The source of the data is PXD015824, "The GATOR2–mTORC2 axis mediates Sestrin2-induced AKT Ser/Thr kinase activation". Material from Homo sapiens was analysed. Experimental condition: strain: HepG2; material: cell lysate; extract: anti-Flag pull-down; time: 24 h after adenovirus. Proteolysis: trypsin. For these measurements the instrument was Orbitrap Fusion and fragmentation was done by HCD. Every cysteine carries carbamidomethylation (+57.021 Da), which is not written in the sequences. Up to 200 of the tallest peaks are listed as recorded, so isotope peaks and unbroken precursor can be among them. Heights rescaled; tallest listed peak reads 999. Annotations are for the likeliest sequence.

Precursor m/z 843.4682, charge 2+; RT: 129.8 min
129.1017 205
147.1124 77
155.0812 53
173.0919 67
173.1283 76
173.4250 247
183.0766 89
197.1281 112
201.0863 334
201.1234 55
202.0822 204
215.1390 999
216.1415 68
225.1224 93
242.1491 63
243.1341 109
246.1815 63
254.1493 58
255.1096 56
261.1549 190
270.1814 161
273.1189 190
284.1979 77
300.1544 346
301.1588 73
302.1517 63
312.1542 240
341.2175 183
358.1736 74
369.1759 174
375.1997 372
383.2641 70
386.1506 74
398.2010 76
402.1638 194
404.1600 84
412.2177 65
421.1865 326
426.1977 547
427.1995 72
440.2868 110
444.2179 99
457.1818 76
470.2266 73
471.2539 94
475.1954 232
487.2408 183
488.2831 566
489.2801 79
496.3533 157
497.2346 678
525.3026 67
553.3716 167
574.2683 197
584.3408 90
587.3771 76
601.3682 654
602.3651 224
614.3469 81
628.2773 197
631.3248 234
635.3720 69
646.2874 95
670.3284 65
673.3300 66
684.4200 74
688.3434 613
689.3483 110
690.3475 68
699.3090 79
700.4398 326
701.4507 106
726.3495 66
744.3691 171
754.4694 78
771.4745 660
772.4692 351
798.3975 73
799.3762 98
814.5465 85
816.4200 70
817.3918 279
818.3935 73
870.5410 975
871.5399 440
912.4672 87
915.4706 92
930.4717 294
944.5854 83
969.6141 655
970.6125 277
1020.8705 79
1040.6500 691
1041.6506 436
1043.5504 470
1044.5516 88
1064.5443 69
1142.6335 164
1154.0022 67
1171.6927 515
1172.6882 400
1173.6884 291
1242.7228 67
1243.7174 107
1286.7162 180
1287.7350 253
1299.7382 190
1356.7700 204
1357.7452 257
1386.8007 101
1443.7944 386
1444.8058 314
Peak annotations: 129.10 y1-H2O, 147.11 y1, 173.13 internal IS-CO, 201.12 internal IS, 202.08 internal SGG, 215.14 a2, 216.14 a2 M+1, 225.12 b2-H2O, 243.13 b2, 261.15 y2, 270.18 internal AVV, 273.12 internal SGGA, 284.20 internal AVL, 302.15 internal MAV, 312.15 b3-H2O, 341.22 internal LLN, 358.17 y3-NH3, 369.18 b4-H2O, 375.20 y3, 383.26 internal VAVL, 426.20 b5-H2O, 427.20 b5-H2O M+1, 440.29 internal VLLN, 471.25 y4-NH3, 488.28 y4, 497.23 b6-H2O, 584.34 y5-NH3, 601.37 y5, 628.28 b7-H2O, 646.29 b7, 699.31 b8-H2O, 700.44 y6, 771.47 y7, 870.54 y8, 871.54 y8 M+1, 915.47 b10, 969.61 y9, 970.61 y9 M+1, 1040.65 y10, 1041.65 y10 M+1, 1171.69 y11, 1172.69 y11 M+1, 1173.69 y11 M+2, 1242.72 y12, 1299.74 y13, 1356.77 y14, 1443.79 y15, 1444.81 y15 M+1
Likeliest peptide: EISGGAMAVVAVLLNNK - 0.99
PTMs: none | Elemental formula: C73H128N20O23S | Theoretical neutral mass: 1684.9182 Da | Share of listed intensity explained: 60% | Species: Homo sapiens